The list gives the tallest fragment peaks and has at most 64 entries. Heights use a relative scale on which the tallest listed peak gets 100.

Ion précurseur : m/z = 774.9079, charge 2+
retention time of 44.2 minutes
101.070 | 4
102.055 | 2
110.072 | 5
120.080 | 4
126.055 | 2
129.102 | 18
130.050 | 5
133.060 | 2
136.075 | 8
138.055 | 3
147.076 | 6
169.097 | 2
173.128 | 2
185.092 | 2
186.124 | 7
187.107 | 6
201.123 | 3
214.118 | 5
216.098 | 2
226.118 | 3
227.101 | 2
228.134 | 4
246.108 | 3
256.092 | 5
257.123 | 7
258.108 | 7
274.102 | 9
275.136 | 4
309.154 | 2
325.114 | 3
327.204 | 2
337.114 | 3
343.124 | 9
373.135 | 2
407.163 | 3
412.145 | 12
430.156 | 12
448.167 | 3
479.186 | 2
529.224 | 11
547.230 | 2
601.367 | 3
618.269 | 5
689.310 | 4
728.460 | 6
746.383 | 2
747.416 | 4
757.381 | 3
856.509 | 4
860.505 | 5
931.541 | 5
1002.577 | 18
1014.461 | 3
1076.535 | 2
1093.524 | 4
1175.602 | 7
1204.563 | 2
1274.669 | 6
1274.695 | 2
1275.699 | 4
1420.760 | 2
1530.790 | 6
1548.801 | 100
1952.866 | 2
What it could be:
1. [+42.0106]-SGSSSVAAMKKVVQQ: firm, 99%
Modifications: acetylation on the N-terminus
Elemental formula: C64H113N19O23S
Error: +2.3 ppm
Explained intensity: 63%
From protein: Guanine nucleotide-binding protein G(I)/G(S)/G(O) subunit gamma-5 (Gng5, Q80SZ7)
Protein positions: 2-16
Organism: Mus musculus
Ions assigned: 101.070 imm(Q), 102.055 a1, 130.050 b1, 147.076 y1, 246.108 a3, 256.092 b3-H2O, 257.123 y2-H2O, 258.108 y2-NH3, 274.102 b3, 275.136 y2, 327.204 internal VVQ, 343.124 b4-H2O, 430.156 b5-H2O, 448.167 b5, 529.224 b6-H2O, 547.230 b6, 601.367 y5, 618.269 b7, 689.310 b8, 860.505 y7, 931.541 y8, 1002.577 y9, 1076.535 b11, 1175.602 b12, 1274.669 b13, 1275.699 y12, 1548.801 precursor

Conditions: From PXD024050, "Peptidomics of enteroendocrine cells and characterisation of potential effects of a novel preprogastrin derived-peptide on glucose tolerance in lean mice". The specimen is from Mus musculus. Enzyme: none (no digestion step). Run on Q Exactive.